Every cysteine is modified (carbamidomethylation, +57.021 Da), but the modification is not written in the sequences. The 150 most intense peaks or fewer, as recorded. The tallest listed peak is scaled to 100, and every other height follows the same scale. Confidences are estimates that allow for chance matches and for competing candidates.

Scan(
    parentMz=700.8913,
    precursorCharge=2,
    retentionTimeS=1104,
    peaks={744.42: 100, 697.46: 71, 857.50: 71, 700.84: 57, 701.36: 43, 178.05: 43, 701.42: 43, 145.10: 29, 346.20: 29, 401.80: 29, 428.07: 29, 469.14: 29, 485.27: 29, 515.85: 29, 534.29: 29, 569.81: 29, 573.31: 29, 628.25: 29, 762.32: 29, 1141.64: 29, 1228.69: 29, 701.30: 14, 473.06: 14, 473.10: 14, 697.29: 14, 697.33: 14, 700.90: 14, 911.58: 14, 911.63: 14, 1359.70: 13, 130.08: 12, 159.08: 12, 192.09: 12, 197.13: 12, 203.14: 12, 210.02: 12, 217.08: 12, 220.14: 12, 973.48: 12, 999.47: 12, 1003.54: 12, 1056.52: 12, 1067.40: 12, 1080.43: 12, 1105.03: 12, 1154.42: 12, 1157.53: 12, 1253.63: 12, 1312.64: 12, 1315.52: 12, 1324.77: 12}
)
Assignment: TASGNIIPLSTGAAK
Certainty: 0.90
Lower-ranked matches: none close
Molecular formula: C60H105N17O21
Calculated monoisotopic mass: 1399.7671 Da
Error: +0.7 ppm
Intensity explained: 24%
Backbone bonds with an ion: 5 of 14
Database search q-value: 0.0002
Precursor neutral mass: 1399.768 Da
Residues whose order the peaks leave open: T1-A2, G4-I6, P8-T11, G12-K15
Annotated peaks:
346.20  y4+
744.42  y8+
857.50  y9+
1141.64  y12+
1228.69  y13+
534.29  y11-NH3++

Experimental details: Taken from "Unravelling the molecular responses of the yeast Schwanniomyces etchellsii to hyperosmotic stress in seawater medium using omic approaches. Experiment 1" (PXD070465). Sample details: organism: Schwanniomyces etchellsii; strain: CECT 11406; material: yeast cells. The sample was digested using trypsin. Data acquired on TripleTOF 6600+.